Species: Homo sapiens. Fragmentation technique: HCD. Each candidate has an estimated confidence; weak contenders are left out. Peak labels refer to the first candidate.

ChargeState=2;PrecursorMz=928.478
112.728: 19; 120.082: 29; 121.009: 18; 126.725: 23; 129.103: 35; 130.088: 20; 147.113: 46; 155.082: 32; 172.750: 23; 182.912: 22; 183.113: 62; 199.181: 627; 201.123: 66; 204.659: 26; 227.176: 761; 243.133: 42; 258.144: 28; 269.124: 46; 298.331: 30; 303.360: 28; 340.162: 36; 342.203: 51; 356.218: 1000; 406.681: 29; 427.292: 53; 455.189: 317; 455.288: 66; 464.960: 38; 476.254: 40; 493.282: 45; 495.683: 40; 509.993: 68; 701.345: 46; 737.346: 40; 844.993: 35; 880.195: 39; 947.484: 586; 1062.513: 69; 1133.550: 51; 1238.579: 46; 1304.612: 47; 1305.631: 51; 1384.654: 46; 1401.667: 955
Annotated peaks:
147.113: y1
493.282: y4
737.346: y6
947.484: y8
1062.513: y9
1133.550: y10
1304.612: y12
1401.667: y13
701.345: y13^2+
227.176: b2
356.218: b3
455.288: b4
129.103: y1-H2O
130.088: y1-NH3
201.123: y2-NH3
476.254: y4-NH3
199.181: a2
427.292: a4
155.082: int. PG
243.133: int. IE
269.124: int. PGN
340.162: int. PGNA
342.203: int. IEV
455.189: int. PGNAD
120.082: imm F
Top candidate: LIEVPGNADPLEDQFAK (prob. 99%)
PTMs: none | Explained intensity: 88% | Backbone bonds with an ion: 10 of 16 | Taxon: Homo sapiens | Precursor neutral mass: 1854.941 Da | Order taken from the database: G6-N7, P10-L11, E12-D13, Q14-A16